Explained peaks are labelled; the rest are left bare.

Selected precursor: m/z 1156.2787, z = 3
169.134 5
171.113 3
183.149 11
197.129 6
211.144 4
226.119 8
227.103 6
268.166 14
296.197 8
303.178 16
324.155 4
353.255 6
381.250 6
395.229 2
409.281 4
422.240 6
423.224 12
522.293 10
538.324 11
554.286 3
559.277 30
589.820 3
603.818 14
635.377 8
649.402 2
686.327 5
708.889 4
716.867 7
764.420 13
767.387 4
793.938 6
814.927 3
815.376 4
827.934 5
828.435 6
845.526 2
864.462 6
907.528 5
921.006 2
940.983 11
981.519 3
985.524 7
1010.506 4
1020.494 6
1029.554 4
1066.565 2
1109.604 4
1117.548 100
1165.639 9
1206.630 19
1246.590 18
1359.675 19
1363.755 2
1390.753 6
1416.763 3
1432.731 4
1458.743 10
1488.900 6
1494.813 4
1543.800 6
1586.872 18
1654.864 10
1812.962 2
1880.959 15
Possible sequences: no peptide assigned
Measured neutral mass: 3465.814 Da

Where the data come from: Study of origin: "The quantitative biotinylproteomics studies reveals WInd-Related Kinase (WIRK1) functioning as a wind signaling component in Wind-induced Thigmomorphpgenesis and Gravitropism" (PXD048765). The biological material was derived from Arabidopsis thaliana. Arabidopsis transgenic plants expressing TurboID alone or fused to MKK1 or MKK2 were grown with biotin and estradiol, given a short wind treatment, and analysed by proximity-labeling biotinylproteomics with 15N/14N metabolic labeling. The aim was to find proteins near MKK1 and MKK2 in wind force signaling. Aerial tissue urea extraction, streptavidin enrichment of biotinylproteins, SDS-PAGE in-gel trypsin digestion, streptavidin enrichment of biotinylpeptides, C18 nanoLC, Orbitrap Fusion Lumos, HCD, data-dependent acquisition. Recorded for this sample: material: aerial parts; treatment: wind 4 m/s for 5 min; genotype: MKK1-TurboID transgenic. Acquisition was done on Orbitrap Fusion Lumos.